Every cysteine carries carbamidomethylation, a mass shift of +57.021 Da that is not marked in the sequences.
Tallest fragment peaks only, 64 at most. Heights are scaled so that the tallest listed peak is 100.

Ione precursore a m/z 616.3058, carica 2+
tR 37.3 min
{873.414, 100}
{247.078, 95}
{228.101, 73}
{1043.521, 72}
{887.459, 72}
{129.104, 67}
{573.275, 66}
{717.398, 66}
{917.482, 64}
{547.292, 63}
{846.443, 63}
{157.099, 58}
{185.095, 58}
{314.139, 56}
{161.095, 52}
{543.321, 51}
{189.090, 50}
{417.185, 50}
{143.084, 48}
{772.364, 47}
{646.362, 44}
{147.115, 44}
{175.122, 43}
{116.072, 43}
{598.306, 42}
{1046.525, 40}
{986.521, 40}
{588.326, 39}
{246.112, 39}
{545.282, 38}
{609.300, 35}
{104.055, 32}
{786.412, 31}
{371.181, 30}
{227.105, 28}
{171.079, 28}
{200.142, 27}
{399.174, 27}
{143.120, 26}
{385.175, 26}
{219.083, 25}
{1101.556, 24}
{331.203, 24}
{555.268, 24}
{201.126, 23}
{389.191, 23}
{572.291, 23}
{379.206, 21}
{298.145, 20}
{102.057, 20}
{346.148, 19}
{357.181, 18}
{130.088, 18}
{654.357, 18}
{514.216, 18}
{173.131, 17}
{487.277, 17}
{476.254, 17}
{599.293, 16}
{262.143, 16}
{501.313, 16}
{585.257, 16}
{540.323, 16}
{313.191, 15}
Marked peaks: [(102.057, "imm. E"), (104.055, "imm. M"), (129.104, "y(1)-H2O"), (130.088, "y(1)-NH3"), (147.115, "y(1)"), (161.095, "a(2)"), (171.079, "b(2)-H2O"), (189.090, "b(2)"), (228.101, "b(3)-H2O"), (246.112, "b(3)"), (379.206, "y(3)"), (609.300, "y(5)"), (772.364, "y(6)"), (873.414, "y(7)"), (1043.521, "y(9)")]
Likeliest peptide: STGLTYTETMK
Estimated confidence: 0.99
PTMs: none
Molecular formula: C52H86N12O20S
Monoisotopic mass: 1230.5802 Da
Precursor mass error: +13.7 ppm
From protein: Amino acid ABC transporter permease (glnM, A0A1D2LU45)
Protein positions: 121-131
Protein's organism: Brochothrix thermosphacta
Measured neutral mass: 1230.597 Da

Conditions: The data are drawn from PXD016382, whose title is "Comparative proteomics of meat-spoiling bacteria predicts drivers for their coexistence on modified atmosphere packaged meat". Sample conditions: material: bacterial cells; medium: meat simulation medium; time: exponential growth phase. The digestion used trypsin. Recorded with HCD fragmentation (instrument: Q Exactive HF-X).